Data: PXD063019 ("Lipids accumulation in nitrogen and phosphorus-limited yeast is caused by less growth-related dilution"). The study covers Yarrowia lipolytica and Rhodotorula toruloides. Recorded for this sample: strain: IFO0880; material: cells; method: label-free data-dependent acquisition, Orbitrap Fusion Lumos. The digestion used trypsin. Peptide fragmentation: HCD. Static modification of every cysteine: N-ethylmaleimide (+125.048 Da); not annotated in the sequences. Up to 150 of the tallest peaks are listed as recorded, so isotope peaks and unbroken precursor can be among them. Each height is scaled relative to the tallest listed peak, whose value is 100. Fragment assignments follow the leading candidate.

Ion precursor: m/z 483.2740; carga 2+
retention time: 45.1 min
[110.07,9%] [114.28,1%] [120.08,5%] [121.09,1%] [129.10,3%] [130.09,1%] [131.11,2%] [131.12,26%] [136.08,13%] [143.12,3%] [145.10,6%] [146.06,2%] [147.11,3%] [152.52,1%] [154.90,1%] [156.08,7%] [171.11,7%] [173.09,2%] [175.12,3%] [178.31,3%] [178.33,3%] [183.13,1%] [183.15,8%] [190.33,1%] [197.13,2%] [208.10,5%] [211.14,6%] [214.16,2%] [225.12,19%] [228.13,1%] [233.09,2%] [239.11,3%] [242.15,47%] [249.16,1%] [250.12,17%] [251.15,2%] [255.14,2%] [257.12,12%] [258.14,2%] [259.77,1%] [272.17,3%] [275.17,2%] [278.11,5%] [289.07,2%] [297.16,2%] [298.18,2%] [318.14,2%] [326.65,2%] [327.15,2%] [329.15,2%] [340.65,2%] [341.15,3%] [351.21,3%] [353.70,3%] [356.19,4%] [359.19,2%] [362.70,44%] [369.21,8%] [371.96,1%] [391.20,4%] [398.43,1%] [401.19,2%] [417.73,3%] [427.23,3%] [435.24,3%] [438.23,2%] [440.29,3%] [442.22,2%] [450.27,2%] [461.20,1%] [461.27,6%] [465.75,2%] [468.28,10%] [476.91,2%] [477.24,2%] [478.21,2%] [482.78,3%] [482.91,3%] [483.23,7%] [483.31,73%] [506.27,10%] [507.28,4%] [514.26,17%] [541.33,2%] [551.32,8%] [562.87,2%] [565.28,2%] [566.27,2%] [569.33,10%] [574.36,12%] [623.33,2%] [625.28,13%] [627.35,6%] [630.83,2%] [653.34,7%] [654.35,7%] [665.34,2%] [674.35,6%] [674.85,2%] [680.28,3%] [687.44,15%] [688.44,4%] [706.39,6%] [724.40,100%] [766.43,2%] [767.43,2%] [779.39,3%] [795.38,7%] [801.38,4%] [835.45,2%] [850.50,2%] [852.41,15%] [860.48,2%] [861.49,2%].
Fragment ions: 156.08 y1 | 257.12 y2 | 356.19 y3 | 427.23 y4 | 514.26 y5 | 627.35 y6 | 724.40 y7 | 362.70 y7²⁺ | 242.15 b2 | 239.11 y2-H2O | 706.39 y7-H2O | 353.70 y7-H2O²⁺ | 417.73 y8-H2O²⁺ | 225.12 b2-NH3 | 214.16 a2 | 143.12 internal AV-CO | 171.11 internal AV | 183.15 internal PL-CO | 211.14 internal PL | 258.14 internal SAV | 298.18 internal PLS | 359.19 internal SAVT | 369.21 internal PLSA | 468.28 internal PLSAV | 569.33 internal PLSAVT | 110.07 immonium H
Proposed sequence: LQPLSAVTH
Assignment confidence: confident, 99%
Modifications: none
Molecular formula: C43H72N12O13
Precursor mass error: -0.8 ppm
Explained intensity: 46%
Bond coverage: 7 of 8
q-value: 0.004
Observed mass: 964.533 Da
Order taken from the database: L1-Q2